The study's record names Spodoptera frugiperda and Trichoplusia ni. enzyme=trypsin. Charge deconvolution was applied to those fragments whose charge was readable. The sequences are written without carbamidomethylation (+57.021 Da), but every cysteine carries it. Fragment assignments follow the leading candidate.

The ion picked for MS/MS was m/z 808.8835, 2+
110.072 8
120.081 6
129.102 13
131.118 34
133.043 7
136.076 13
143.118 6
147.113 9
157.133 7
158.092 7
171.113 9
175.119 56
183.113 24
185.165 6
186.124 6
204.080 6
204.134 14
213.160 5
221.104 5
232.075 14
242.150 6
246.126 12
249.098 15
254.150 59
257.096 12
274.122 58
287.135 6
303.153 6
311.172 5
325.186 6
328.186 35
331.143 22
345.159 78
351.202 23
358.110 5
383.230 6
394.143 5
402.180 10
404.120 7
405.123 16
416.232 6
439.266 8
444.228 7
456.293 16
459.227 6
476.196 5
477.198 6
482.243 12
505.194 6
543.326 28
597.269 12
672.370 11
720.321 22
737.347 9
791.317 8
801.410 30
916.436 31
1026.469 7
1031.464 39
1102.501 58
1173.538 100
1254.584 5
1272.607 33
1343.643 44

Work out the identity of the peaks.
imm. C(cam) at 133.043; int AV-CO at 143.118; y1-NH3+ at 158.092; int AV at 171.113; y1+ at 175.119; int CA-CO at 204.080; int CA at 232.075; int AVA at 242.150; a2+ at 246.126; b2+ at 274.122; int CAV at 331.143; b3+ at 345.159; int CAVA at 402.180; a4+ at 416.232; y4-NH3+ at 439.266; b4+ at 444.228; y4+ at 456.293; y5+ at 543.326; y6+ at 672.370; y7+ at 801.410; y8+ at 916.436; y9+ at 1031.464; y10+ at 1102.501; y11+ at 1173.538; y12+ at 1272.607; y13+ at 1343.643

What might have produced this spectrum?
#1 LCAVAADDEESPLAR	99%

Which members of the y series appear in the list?
y1, y4, y5, y6, y7, y8, y9, y10, y11, y12 and y13.

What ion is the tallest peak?
The ion observed at m/z 1173.538 is y11+. It represents the last 11 residues (AADDEESPLAR), charge 1+.

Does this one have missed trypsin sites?
Missed cleavages: none.

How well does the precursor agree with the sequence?
The m/z should be 808.8829 in theory, so the error is +0.8 ppm.